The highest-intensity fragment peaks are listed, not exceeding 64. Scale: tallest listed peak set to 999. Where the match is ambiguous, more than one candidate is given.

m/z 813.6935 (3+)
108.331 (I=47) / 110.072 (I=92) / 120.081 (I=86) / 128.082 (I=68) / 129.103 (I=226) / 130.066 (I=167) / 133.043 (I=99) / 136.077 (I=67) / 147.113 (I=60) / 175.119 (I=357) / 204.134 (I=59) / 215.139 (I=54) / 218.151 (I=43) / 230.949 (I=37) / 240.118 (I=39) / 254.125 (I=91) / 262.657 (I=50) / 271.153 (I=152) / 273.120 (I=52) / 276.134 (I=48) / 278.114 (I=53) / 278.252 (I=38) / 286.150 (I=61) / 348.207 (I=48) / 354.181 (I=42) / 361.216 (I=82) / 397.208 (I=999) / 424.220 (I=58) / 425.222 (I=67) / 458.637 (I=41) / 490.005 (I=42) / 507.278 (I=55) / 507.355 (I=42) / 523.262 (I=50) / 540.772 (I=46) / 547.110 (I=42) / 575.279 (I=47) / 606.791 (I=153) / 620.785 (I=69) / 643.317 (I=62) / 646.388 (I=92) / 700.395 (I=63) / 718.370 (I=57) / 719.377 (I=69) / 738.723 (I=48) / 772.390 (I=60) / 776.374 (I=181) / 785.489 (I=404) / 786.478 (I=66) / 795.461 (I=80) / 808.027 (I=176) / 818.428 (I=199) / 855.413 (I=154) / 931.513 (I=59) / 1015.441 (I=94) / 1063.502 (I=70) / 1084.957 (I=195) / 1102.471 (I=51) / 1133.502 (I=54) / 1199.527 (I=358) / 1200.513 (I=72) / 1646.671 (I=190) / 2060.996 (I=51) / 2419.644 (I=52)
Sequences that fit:
1) NRPRPGDWTC[Carbamidomethyl]PSC[Carbamidomethyl]GFSNFQR | fairly confident, 90%
PTMs: carbamidomethylation on C10 and carbamidomethylation on C13; Chemical formula: C103H151N35O31S2; Calculated mass: 2438.0757 Da; Error: -7.0 ppm; Explained intensity: 54%; Bond coverage: 9 of 19
Matched peaks:
120.081 imm. F
133.043 imm. C(cam)
136.077 b2++
175.119 y1
254.125 b2-NH3
262.657 b4++
271.153 b2
276.134 internal FQ
286.150 y2-NH3
397.208 b7++
507.278 b4-NH3
523.262 internal PRPGD
540.772 b9++
620.785 b10++
776.374 b7-NH3
808.027 parent-NH3+++
855.413 y7
1015.441 y8
1063.502 b9-NH3
1084.957 y18++
1102.471 y9
1199.527 y10
1646.671 y13

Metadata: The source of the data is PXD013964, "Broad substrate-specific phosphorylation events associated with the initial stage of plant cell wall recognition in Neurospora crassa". This one is from Neurospora crassa. Conditions of this sample: strain: FGSC 2489; genotype: wild type; medium: Vogel's salts, pre-grown on 2% sucrose; treatment: D-xylose; dose: 2 mM; time: 2 minute. Cleavage enzyme: trypsin. Instrument: Q Exactive.